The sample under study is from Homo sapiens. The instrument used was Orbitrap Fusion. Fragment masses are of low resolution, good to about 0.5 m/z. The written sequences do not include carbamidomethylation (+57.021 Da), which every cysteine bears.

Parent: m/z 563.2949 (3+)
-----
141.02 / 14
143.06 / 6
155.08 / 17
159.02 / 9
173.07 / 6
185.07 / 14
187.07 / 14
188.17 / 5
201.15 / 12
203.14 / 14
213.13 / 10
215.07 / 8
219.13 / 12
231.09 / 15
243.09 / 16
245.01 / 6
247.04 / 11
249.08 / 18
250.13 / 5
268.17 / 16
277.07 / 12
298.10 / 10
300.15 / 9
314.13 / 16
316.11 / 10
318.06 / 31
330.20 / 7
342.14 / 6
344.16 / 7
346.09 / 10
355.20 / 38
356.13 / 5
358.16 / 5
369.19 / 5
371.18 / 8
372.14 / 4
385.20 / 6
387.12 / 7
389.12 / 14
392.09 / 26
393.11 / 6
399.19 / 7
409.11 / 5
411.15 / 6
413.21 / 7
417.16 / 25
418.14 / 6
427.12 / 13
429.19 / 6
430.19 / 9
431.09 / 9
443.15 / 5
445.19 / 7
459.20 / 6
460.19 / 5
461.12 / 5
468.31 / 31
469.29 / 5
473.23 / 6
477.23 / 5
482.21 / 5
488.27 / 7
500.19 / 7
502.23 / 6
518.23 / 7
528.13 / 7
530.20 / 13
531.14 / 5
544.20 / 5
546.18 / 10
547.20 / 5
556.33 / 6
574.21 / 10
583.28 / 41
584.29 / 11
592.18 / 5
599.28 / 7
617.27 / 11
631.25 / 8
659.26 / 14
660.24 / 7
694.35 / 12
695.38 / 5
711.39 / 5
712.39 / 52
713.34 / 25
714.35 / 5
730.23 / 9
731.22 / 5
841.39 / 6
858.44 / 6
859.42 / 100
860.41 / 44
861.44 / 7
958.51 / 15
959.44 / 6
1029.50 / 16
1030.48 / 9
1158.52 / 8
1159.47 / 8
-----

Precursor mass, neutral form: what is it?
Result 1686.863 Da; calc: (m/z − 1.00728) × 3.

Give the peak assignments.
[(155.08, "y1"), (268.17, "y2"), (355.20, "y3"), (468.31, "y4"), (583.28, "y5"), (712.39, "y6"), (859.42, "y7"), (430.19, "y7^2"), (958.51, "y8"), (1029.50, "y9"), (1158.52, "y10"), (187.07, "b2"), (318.06, "b3"), (417.16, "b4"), (530.20, "b5"), (659.26, "b6"), (730.23, "b7"), (694.35, "y6-18"), (841.39, "y7-18"), (300.15, "b3-18"), (399.19, "b4-18"), (159.02, "a2"), (389.12, "a4"), (502.23, "a5"), (356.13, "y3 isotope"), (418.14, "b4 isotope"), (469.29, "y4 isotope"), (531.14, "b5 isotope"), (584.29, "y5 isotope"), (660.24, "b6 isotope"), (713.34, "y6 isotope"), (731.22, "b7 isotope"), (860.41, "y7 isotope"), (959.44, "y8 isotope"), (1030.48, "y9 isotope")]

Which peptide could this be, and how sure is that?
1. ADMVIEAVFEDLSLK[Label:13C(6)15N(2)] - confident, 99%

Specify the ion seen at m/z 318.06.
Identity of m/z 318.06: b3 - the first 3 residues (ADM), charge 1+.

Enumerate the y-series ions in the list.
y1, y2, y3, y4, y5, y6, y7, y8, y9 and y10.

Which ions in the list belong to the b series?
b2, b3, b4, b5, b6 and b7.

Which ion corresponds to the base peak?
Ion: y7. m/z: 859.42. Corresponds to the last 7 residues (FEDLSLK), charge 1+.